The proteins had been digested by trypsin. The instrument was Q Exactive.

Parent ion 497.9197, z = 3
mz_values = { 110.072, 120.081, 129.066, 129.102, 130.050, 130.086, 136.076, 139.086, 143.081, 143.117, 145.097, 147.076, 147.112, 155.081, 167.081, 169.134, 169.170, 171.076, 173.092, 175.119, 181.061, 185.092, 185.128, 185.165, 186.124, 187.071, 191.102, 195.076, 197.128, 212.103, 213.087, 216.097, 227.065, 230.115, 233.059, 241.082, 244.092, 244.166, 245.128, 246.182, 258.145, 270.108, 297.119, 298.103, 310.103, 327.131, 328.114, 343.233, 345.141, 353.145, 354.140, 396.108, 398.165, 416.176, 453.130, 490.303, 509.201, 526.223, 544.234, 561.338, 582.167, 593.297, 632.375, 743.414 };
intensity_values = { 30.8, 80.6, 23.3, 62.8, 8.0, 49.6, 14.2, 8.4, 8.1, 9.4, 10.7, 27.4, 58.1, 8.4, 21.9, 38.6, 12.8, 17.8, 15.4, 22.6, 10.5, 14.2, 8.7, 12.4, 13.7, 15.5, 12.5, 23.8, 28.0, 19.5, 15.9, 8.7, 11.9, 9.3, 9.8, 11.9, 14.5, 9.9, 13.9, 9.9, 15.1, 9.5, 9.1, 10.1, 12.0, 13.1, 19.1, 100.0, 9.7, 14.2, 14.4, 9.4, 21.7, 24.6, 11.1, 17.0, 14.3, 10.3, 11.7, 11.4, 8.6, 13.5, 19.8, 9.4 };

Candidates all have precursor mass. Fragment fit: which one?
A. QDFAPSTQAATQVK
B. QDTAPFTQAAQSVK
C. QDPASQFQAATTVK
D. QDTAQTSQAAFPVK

Answer: D

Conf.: firm, 99%
Labelled peaks:
- 343.233: y3
- 120.081: imm. F
- 129.102: y1-H2O
- 147.112: y1
- 130.086: y1-NH3
- 169.134: int. PV-CO
- 197.128: int. PV
- 416.176: b4
- 398.165: b4-H2O
- 632.375: y6
- 328.114: b3-NH3
- 490.303: y4
- 173.092: int. TA
- 244.092: b2
- 245.128: int. FP
- 327.131: b3-H2O
- 227.065: b2-NH3
- 544.234: b5
- 561.338: y5
- 145.097: int. TA-CO
- 526.223: b5-H2O
- 246.182: y2
- 345.141: b3
- 743.414: y7-NH3
- 216.097: a2
- 155.081: int. TA-H2O
- 143.081: int. AA